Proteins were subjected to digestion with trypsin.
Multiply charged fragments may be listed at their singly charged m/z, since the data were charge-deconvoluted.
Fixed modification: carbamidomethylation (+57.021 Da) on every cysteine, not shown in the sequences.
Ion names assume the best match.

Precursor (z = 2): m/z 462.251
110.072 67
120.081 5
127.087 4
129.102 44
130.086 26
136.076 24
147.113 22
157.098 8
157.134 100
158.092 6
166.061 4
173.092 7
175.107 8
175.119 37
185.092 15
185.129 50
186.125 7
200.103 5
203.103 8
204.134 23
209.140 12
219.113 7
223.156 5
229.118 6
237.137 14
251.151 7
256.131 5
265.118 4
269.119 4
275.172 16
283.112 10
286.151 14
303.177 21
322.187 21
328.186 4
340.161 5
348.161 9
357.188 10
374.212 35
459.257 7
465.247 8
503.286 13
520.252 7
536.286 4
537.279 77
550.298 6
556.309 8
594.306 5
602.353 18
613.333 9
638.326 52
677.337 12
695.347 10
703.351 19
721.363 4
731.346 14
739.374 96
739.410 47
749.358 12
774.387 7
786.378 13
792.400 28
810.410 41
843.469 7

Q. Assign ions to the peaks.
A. {"175.119": "y1", "303.177": "y2", "374.212": "y3", "537.279": "y4", "638.326": "y5", "739.374": "y6", "810.410": "y7", "185.129": "b2", "158.092": "y1-17", "286.151": "y2-17", "357.188": "y3-17", "520.252": "y4-17", "721.363": "y6-18", "792.400": "y7-18", "157.134": "a2", "173.092": "AT internal", "175.107": "TT-28 internal", "185.092": "TT-18 internal", "200.103": "AQ internal", "203.103": "TT internal", "265.118": "TY internal", "136.076": "imm. Y"}

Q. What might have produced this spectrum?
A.
- LATTYAQR: firm, 99%

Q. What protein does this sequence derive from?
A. Ras-related protein Rab-33 (LOC118271125, A0A2H1VG14, Spodoptera frugiperda), residues 142 to 149 (not unique: other genes encoding it, 1).